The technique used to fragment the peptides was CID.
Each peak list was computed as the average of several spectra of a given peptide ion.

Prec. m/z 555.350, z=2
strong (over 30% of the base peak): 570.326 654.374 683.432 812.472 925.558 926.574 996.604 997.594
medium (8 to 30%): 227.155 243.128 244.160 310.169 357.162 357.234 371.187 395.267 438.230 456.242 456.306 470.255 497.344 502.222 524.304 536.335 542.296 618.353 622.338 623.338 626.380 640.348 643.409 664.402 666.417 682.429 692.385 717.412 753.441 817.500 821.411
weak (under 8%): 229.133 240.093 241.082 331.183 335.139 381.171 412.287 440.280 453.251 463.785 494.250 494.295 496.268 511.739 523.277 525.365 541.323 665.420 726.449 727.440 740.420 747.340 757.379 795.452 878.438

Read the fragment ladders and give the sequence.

At charge 2+, a precursor m/z of 555.350 gives a neutral mass of 1108.685 Da.

The y ladder begins at 19.018 (water plus a proton) and is read from the C-terminus:
y2 244.160: +225.142 = a gap that may be K + P (this step gives no order)
y3 357.234: +113.074 = L/I
y4 456.306: +99.072 = V
y6 683.432: +227.126 = a gap that may be A + R, or L/I + N, or Q + V (this step gives no order)
y7 812.472: +129.040 = E
y8 925.558: +113.086 = L/I
y9 996.604: +71.046 = A
From the end of the y ladder to the whole peptide (MH+): 113.09 = L/I

From a start of one proton (1.007), the b ions read from the N-terminal end:
b ion 654.374: +653.367 = a gap, not read here
b ion 753.441: +99.067 = V
Delta mass, final b ion to full peptide (MH+ minus water): 338.24 = a gap, not read here

These steps get as far as LALE[227.126 Da]VL[225.142 Da], leaving the gaps open. I and L are not distinguished.

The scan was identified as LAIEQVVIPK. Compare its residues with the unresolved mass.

227.126: QV, 227.127 by calculation
225.142: PK, 225.148 by calculation
Its calculated mass is 1108.686 Da, and the precursor gives 1108.685.

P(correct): 99%
What each peak is: 812.472: y7 | 683.432: y6 | 925.558: y8 | 996.604: y9 | 926.574: y8 iso1 | 654.374: b6 | 997.594: y9 iso1 | 470.255: int. IEQV | 456.242: int. EQVV | 753.441: b7 | 244.160: y2 | 626.380: a6 | 456.306: y4 | 666.417: y6-NH3 | 371.187: int. IEQ | 357.234: y3 | 795.452: y7-NH3 | 440.280: int. QVVI